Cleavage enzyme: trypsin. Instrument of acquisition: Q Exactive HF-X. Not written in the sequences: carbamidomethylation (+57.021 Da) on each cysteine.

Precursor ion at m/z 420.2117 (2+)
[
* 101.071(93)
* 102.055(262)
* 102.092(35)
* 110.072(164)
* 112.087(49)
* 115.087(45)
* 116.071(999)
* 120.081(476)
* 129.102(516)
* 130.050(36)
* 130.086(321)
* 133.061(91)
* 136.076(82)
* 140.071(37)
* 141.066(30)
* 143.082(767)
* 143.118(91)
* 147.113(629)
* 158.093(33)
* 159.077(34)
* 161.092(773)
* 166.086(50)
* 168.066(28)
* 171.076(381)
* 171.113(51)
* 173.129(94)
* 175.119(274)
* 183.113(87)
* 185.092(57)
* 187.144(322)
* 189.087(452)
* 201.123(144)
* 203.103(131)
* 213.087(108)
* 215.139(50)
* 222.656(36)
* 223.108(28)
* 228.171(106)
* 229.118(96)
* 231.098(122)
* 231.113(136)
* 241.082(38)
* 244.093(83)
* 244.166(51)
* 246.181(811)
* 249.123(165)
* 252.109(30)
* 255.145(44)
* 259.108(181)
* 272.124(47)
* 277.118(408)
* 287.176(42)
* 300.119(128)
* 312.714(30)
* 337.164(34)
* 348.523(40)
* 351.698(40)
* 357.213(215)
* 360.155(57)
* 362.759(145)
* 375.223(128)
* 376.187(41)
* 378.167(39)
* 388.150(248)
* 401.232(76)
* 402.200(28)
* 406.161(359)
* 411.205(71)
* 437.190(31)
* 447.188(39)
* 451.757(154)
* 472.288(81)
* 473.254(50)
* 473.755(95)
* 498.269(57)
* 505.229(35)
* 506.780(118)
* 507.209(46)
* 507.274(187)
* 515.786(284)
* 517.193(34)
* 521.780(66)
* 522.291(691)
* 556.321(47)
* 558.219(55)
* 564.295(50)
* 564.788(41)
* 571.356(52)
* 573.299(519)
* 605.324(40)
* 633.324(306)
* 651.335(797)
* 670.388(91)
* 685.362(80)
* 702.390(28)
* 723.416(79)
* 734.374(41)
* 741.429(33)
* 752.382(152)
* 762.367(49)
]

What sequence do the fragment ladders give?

With a charge of 2+, the precursor at m/z 420.2117 amounts to 838.409 Da as a neutral molecule.

We read the y series from the C-terminus, starting from water plus a proton (19.018):
y1 147.113: +128.095 = K
y2 246.181: +99.068 = V
y3 375.223: +129.042 = E
y4 522.291: +147.068 = F
y5 651.335: +129.044 = E
y6 752.382: +101.047 = T
Whole peptide (MH+) minus the last y ion: 87.03 = S

STEFEVK is the matched peptide, and its calculated mass is 838.407 Da.

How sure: very high, 99%
Assignments: 102.055 [imm. E] | 120.081 [imm. F] | 129.102 [y1-18] | 130.086 [y1-17] | 147.113 [y1] | 161.092 [a2] | 171.076 [b2-18] | 189.087 [b2] | 228.171 [y2-18] | 246.181 [y2] | 300.119 [b3-18] | 357.213 [y3-18] | 360.155 [internal TEF-18] | 375.223 [y3] | 376.187 [internal FEV] | 378.167 [internal TEF] | 388.150 [internal EFE-18] | 406.161 [internal EFE] | 411.205 [p-18^2+] | 447.188 [b4-18] | 505.229 [internal EFEV] | 507.209 [internal TEFE] | 522.291 [y4] | 633.324 [y5-18] | 651.335 [y5] | 734.374 [y6-18] | 752.382 [y6]